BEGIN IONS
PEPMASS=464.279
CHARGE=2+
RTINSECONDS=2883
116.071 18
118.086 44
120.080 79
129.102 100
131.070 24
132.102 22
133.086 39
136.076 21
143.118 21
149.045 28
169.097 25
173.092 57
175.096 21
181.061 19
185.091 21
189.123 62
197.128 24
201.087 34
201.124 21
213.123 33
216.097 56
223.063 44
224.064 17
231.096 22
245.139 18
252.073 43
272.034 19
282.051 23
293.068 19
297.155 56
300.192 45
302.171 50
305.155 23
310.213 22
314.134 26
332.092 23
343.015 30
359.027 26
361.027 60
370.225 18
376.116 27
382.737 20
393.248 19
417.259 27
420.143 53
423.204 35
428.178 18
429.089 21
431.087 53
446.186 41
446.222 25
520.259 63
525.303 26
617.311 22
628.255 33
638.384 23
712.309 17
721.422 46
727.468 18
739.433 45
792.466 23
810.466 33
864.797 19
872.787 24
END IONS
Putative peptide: AEKPVLTAV (confidence 0.99)
Modified residues: none; Chemical formula: C42H74N10O13; Monoisotopic mass: 926.5437 Da; Cleavages seen: 5 of 8; Measured neutral mass: 926.543 Da; Order taken from the database: A1-E2, K3-V5
Fragment matches:
189.123	y(2)
173.092	a(2)
721.422	b(7)-18
739.433	b(7)
118.086	y(1)
201.087	b(2)
810.466	b(8)
525.303	b(5)
792.466	b(8)-18
638.384	b(6)
310.213	int PVL
727.468	y(7)
370.225	b(7)^2+

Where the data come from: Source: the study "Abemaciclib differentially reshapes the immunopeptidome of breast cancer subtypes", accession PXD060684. Organism of origin: Homo sapiens. The study examines how the CDK4/6 inhibitor abemaciclib remodels the MHC class I immunopeptidome of breast cancer cells. This dataset covers HR+ CAMA-1 cells treated with abemaciclib or DMSO vehicle, with MHC-I associated peptides analysed by label-free LC-MS/MS. Sample details: strain: CAMA-1; material: cell line; health: breast adenocarcinoma (HR+); treatment: abemaciclib. Digestion enzyme: none used. The experiment used LTQ FT as its mass spectrometer.